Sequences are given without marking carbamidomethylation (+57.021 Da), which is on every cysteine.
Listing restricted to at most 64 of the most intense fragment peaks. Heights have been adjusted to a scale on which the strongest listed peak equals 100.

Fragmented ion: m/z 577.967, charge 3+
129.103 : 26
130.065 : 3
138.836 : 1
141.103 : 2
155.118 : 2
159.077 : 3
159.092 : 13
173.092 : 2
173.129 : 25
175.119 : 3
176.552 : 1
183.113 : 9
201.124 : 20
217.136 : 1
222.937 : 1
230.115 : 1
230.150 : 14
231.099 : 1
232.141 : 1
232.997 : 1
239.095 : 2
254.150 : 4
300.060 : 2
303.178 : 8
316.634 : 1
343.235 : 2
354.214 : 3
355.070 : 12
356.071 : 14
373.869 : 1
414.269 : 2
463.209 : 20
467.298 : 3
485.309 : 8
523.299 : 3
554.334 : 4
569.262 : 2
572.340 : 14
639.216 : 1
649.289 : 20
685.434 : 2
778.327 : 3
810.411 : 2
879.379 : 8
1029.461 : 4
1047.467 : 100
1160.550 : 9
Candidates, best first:
1. LSAATKLPATEWCAGR (0.99)
Modifications: only the fixed ones
Chemical formula: C75H122N22O23S
Calculated monoisotopic mass: 1730.8774 Da
Intensity explained: 76%
Backbone bonds with an ion: 10 of 15
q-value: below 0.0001
Taxon: Nitrososphaera viennensis
Labelled peaks: int(SA) = 159.077 | immonium W = 159.092 | int(AT) = 173.092 | a2 = 173.129 | y1 = 175.119 | b2-H2O = 183.113 | b2 = 201.124 | int(SAA) = 230.115 | int(TK) = 230.150 | int(TE) = 231.099 | y2 = 232.141 | b3-H2O = 254.150 | y3 = 303.178 | y5-NH3++ = 316.634 | int(TKL) = 343.235 | int(ATKL) = 414.269 | y4 = 463.209 | b6-H2O = 554.334 | b6 = 572.340 | y5 = 649.289 | y6 = 778.327 | y7 = 879.379 | y9-H2O = 1029.461 | y9 = 1047.467 | y10 = 1160.550

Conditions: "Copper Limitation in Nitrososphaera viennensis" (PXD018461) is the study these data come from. Sample source (organism): Nitrososphaera viennensis EN76. Sample details: strain: EN76; material: cells; treatment: copper limitation (TETA chelator); time: 13 days; extract: TRIzol protein extract. Enzymatic digestion was performed using trypsin. Instrument for these spectra: Q Exactive Plus. Processing: isotope clusters collapsed and converted to charge 1; other peaks left as measured.